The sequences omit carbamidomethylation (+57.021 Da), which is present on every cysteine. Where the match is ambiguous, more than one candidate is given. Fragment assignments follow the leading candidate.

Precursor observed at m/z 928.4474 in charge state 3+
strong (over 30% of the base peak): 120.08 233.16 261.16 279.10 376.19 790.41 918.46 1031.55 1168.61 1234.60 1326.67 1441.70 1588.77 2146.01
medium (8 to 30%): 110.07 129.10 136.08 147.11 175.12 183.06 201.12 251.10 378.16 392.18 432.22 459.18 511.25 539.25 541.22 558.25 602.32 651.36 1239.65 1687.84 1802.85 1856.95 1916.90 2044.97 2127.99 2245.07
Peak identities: 175.12 [y1] | 432.22 [y3] | 602.32 [y5] | 790.41 [y7] | 918.46 [y8] | 1031.55 [y9] | 1168.61 [y10] | 1239.65 [y11] | 1326.67 [y12] | 1441.70 [y13] | 1588.77 [y14] | 1687.84 [y15] | 1802.85 [y16] | 1916.90 [y17] | 2044.97 [y19] | 2146.01 [y20] | 2245.07 [y21] | 261.16 [b2] | 376.19 [b3] | 539.25 [b4] | 2127.99 [y20-H2O] | 233.16 [a2] | 511.25 [a4] | 201.12 [internal-VT] | 251.10 [internal-DY-CO] | 279.10 [internal-DY] | 378.16 [internal-DYV] | 392.18 [internal-IDY] | 110.07 [imm(H)] | 120.08 [imm(F)] | 136.08 [imm(Y)]
Best hit: FIDYVTGANDVFDSAHLQSTAVQER
ID confidence: 99%
Modifications: none; Molecular formula: C122H183N33O42; Mass error: +0.2 ppm; Share of listed intensity explained: 87%; Cleavages seen: 19 of 24; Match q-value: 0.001; Precursor neutral mass: 2782.320 Da; Order taken from the database: F1-I2, G7-A8, S19-T20, A21-V22, Q23-E24

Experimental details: Organisms in this study: Spodoptera frugiperda and Trichoplusia ni. Sample conditions: strain: Sf21; material: cells; extract: tryptic peptides, high pH reversed-phase prefractionated; method: MaxQuant Andromeda peak list, HCD FTMS. Digestion protease: trypsin. Charge deconvolution was applied to those fragments whose charge was readable.